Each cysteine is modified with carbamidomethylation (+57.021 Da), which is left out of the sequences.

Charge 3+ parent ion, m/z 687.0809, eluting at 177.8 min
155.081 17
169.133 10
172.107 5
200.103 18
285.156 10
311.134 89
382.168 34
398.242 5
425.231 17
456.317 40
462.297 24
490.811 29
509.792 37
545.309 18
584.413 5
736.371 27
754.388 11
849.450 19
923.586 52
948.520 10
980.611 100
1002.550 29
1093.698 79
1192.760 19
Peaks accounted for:
ion	m/z
GP internal	155.081
a2	172.107
b2	200.103
GVQ internal	285.156
b3-NH3	311.134
b4-NH3	382.168
GVQL internal	398.242
y4	456.317
y8++	462.297
y9++	490.811
y5	584.413
b8-H2O	736.371
b8	754.388
b9-H2O	849.450
y8	923.586
b10-H2O	948.520
y9	980.611
y10	1093.698
y11	1192.760
Peptide matches:
* QAQAAGVQLVIGPLEKPLVK, fairly high
Molecular formula: C94H163N25O26; Monoisotopic mass: 2058.2201 Da; Precursor mass error: +0.4 ppm; Intensity explained: 84%; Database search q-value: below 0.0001; Protein's organism: Pseudomonas putida; Stretches of unproven order: Q1-A2, Q3-Q8, P13-E15, P17-K20

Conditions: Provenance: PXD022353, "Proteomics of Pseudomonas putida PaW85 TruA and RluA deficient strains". The sample was prepared from Pseudomonas putida KT2440. The sample: strain: PaW85 (KT2440 isogenic); material: whole cells; genotype: rluA deletion; medium: M9 glucose + casamino acids; time: mid-log phase. The proteins underwent trypsin digestion. Mass spectrometer: LTQ Orbitrap XL.